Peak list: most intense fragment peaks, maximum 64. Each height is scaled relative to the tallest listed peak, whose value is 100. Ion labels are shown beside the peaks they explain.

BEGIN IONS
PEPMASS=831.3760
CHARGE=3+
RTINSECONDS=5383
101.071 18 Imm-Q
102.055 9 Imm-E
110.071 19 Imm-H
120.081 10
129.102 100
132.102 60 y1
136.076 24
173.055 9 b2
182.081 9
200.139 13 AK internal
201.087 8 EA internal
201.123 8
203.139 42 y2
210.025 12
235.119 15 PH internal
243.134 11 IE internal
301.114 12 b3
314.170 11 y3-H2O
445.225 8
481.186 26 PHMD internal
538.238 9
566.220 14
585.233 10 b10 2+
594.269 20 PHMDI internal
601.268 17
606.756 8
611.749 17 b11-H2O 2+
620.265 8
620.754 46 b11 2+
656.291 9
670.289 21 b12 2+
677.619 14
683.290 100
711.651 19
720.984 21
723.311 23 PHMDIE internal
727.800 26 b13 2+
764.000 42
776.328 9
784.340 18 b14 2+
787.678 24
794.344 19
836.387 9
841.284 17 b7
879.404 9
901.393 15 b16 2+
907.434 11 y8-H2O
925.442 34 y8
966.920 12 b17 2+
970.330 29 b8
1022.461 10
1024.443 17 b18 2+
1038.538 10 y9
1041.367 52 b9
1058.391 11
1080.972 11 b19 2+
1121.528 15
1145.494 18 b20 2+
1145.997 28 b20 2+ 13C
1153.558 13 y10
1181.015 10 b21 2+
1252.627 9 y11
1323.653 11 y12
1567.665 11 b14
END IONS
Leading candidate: GDQQHC(cam)DEAKAVDIPHMDIEAL
Conf.: high
Calculated monoisotopic mass: 2491.1108 Da
Precursor error: -1.8 ppm
Intensity explained: 58%
Observed mass: 2491.106 Da
Order not shown by the fragments: G1-D2, Q4-D7, P15-H16

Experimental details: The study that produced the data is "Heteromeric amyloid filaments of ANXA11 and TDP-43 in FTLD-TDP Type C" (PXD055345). Sample: Homo sapiens. Sample conditions: material: prefrontal cortex, sarkosyl-insoluble filament extract; clinical group: FTLD-TDP type C; extract: sarkosyl-insoluble, chymotrypsin digest; fraction: 2. The proteins underwent chymotrypsin digestion. For these measurements the instrument was Q Exactive Plus and fragmentation was done by HCD.